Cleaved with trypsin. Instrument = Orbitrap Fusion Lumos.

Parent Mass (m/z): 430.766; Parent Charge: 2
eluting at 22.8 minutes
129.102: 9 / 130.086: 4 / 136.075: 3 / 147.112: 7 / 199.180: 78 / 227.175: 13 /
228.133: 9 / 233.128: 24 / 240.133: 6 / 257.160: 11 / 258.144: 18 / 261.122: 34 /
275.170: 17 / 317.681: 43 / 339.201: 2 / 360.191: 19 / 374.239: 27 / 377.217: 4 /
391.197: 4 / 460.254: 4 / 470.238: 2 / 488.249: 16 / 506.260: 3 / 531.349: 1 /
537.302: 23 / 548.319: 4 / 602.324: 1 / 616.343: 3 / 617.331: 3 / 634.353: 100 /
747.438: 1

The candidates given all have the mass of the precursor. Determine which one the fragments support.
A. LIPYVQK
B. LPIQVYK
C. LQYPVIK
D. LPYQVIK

Pick A, LIPYVQK. Series b and y, matched ions: 8 for A, 3 for B, 2 for C and 2 for D.

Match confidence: 0.99
Peak assignments:
129.102: y1-H2O
130.086: y1-NH3
136.075: immonium Y
147.112: y1
199.180: a2
227.175: b2
228.133: internal-VQ
233.128: internal-PY-CO
257.160: y2-H2O
258.144: y2-NH3
261.122: internal-PY
275.170: y2
317.681: y5++
360.191: internal-PYV
374.239: y3
391.197: internal-YVQ
488.249: internal-PYVQ
537.302: y4
617.331: y5-NH3
634.353: y5
747.438: y6